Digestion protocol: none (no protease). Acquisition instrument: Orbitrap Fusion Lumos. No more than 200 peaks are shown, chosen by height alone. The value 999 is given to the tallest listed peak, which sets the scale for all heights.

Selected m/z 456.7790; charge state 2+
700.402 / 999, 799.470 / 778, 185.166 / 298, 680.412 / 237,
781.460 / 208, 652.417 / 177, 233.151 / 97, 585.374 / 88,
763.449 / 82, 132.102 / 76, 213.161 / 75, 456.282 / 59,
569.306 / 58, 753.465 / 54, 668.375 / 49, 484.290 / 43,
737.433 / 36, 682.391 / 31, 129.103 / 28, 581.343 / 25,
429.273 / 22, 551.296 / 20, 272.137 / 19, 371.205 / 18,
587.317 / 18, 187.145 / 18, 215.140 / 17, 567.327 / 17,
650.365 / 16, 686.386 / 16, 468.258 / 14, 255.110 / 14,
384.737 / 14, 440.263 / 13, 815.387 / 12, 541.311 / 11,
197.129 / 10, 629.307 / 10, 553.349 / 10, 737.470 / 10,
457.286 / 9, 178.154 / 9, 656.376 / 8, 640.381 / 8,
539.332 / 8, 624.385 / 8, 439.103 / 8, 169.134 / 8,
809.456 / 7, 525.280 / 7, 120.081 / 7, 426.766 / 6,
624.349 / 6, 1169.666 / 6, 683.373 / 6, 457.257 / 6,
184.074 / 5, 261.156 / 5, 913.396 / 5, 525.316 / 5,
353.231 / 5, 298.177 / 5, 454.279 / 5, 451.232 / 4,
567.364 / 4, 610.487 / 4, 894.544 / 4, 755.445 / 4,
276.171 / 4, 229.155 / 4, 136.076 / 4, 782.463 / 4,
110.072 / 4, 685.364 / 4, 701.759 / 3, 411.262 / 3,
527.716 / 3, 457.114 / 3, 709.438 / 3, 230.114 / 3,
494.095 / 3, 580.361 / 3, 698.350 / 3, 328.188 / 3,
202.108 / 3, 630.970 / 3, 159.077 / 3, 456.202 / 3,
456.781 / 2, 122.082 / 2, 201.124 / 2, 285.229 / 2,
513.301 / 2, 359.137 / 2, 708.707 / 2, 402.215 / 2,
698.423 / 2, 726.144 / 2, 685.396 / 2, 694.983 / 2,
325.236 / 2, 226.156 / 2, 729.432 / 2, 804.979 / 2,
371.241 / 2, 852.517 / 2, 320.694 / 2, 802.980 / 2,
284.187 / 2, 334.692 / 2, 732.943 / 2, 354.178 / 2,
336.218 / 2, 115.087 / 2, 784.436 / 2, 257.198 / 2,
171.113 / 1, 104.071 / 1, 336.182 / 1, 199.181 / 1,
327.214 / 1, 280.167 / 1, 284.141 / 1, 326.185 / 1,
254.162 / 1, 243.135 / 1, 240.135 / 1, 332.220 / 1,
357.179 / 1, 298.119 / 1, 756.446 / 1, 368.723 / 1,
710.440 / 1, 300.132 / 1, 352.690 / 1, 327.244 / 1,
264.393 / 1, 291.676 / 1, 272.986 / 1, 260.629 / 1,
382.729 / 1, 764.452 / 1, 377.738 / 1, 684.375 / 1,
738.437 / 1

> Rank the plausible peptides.
IVDRPVTL, probability 0.99

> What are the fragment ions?
y1 132.102, y2 233.151, y3 332.220, y4 429.273, y5 585.374, y6 700.402, y7 799.470, b2 213.161, b3 328.188, b4 484.290, b5 581.343, b6 680.412, b7 781.460, y2-H2O 215.140, y4-H2O 411.262, y5-H2O 567.364, y5-H2O^2 284.187, y6-H2O 682.391, y6-NH3 683.373, b7-H2O 763.449, a2 185.166, a5 553.349, a6 652.417, a7 753.465, prec^2 456.781, PV-CO internal 169.134, PV internal 197.129, VT internal 201.124, RP internal 254.162, DR internal 272.137, PVT-H2O internal 280.167, PVT internal 298.177, RPV internal 353.231, VDR internal 371.205, RPVT internal 454.279, VDRP internal 468.258, y6-NH3 M+1 684.375, b7-H2O M+1 764.452, b7 M+1 782.463

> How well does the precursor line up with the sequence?
Since the calculated m/z is 456.7793, the error works out to -0.6 ppm.

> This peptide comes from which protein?
NADH dehydrogenase [ubiquinone] 1 beta subcomplex subunit 10 (NDUFB10, O96000), residues 34 to 41.